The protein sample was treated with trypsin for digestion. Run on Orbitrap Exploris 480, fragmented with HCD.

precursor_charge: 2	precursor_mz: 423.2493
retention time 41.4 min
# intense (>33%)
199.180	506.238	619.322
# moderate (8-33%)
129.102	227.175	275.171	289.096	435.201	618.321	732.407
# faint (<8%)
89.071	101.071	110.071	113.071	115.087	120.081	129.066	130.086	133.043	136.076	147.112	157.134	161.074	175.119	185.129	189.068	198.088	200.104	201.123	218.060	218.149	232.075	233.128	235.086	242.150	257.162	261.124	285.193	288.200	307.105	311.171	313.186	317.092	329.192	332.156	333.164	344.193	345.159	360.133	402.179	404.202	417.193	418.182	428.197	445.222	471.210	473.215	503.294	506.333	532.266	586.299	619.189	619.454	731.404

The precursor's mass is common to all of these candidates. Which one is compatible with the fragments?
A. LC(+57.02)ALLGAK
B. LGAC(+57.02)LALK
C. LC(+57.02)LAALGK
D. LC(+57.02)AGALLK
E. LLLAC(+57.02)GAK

Chosen: E (LLLAC(+57.02)GAK).

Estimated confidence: 99%
Ion assignments: y1 (147.112); y2 (218.149); y3 (275.171); y4 (435.201); y5 (506.238); y6 (619.322); y7 (732.407); b2 (227.175); y1-H2O (129.102); y1-NH3 (130.086); y2-NH3 (201.123); y3-H2O (257.162); y4-H2O (417.193); a2 (199.180); GA-CO internal (101.071); GA internal (129.066); LA-CO internal (157.134); LA internal (185.129); C(+57.02)G internal (218.060); AC(+57.02) internal (232.075); AC(+57.02)G internal (289.096); LAC(+57.02) internal (345.159); AC(+57.02)GA internal (360.133); LAC(+57.02)G internal (402.179); Imm-C(cam) (133.043)